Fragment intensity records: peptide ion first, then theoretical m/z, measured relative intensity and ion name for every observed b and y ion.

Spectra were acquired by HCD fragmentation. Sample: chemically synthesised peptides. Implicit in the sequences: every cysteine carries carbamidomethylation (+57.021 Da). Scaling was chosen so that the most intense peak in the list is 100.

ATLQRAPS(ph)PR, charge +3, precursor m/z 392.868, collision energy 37
173.092 / 12 [b2]
175.119 / 61 [y1]
268.615 / 2 [y4²⁺]
272.172 / 100 [y2]
570.336 / 4 [b5]

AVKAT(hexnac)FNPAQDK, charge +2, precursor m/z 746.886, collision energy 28
147.113 / 20 [y1]
171.113 / 29 [b2]
262.140 / 38 [y2]
299.208 / 27 [b3]
370.245 / 83 [b4]
390.198 / 17 [y3]
461.235 / 4 [y4]
558.288 / 100 [y5]
661.833 / 18 [y10²⁺]
672.331 / 59 [y6]
819.400 / 72 [y7]
1123.527 / 6 [y8]
1194.564 / 14 [y9]

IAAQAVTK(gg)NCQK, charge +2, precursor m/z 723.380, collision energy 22
185.128 / 14 [b2]
384.224 / 21 [b4]
455.261 / 22 [b5]
549.245 / 33 [y4]
554.330 / 30 [b6]
595.801 / 32 [y9²⁺]
631.320 / 92 [y10²⁺]
666.838 / 33 [y11²⁺]
791.383 / 29 [y5]
892.431 / 100 [y6]
897.515 / 18 [b8]
991.499 / 58 [y7]
1062.536 / 67 [y8]